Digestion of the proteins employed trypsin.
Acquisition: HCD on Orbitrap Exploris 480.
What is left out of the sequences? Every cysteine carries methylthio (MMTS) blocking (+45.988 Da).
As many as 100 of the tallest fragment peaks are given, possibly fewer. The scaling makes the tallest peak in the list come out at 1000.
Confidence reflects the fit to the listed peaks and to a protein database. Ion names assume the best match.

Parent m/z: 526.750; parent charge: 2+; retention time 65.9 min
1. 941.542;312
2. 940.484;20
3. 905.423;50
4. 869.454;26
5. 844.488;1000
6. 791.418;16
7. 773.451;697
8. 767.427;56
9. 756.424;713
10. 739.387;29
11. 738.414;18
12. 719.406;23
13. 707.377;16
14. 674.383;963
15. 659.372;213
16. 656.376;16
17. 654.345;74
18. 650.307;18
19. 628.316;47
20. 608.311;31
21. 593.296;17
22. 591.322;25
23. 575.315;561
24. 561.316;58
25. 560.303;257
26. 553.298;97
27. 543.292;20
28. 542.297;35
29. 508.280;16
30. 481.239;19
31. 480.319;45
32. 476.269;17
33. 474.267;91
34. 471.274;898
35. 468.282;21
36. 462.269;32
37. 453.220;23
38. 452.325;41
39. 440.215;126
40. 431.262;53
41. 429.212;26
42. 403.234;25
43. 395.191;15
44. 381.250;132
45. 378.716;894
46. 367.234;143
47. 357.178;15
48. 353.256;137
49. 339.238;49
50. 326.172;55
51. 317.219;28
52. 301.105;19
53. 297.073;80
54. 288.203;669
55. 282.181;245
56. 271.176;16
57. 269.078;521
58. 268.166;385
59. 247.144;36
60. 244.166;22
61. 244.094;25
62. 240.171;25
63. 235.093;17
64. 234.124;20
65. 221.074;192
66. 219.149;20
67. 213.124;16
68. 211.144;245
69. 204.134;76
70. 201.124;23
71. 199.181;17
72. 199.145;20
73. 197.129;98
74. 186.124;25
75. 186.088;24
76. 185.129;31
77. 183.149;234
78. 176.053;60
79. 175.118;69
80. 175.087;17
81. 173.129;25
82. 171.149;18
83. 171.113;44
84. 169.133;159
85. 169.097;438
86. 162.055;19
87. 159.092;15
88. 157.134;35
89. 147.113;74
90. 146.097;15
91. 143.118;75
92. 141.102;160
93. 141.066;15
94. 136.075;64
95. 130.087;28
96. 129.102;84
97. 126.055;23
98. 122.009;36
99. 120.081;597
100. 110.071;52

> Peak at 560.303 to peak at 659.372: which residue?
The observed gap, 99.069, agrees with the residue mass of valine (V), 99.068.

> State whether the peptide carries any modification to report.
No, none.

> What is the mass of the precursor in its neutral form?
By the relation M = (m/z − 1.00728) × 2, M is 1051.485 Da.

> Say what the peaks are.
120.081 Imm-F, 129.102 y1-H2O, 130.087 y1-NH3, 147.113 y1, 186.124 y2-H2O, 204.134 y2, 269.078 a2, 297.073 b2, 317.219 y3, 326.172 internal-PVE, 357.178 internal-ENI, 378.716 y7 2+, 431.262 y4, 440.215 internal-PVEN, 453.220 y8 2+, 542.297 y5-H2O, 553.298 internal-PVENI, 560.303 y5, 659.372 y6, 738.414 y7-H2O, 756.424 y7, 905.423 y8

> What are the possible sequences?
FCPVENIGK
Estimated probability: 0.99

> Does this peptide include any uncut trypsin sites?
No.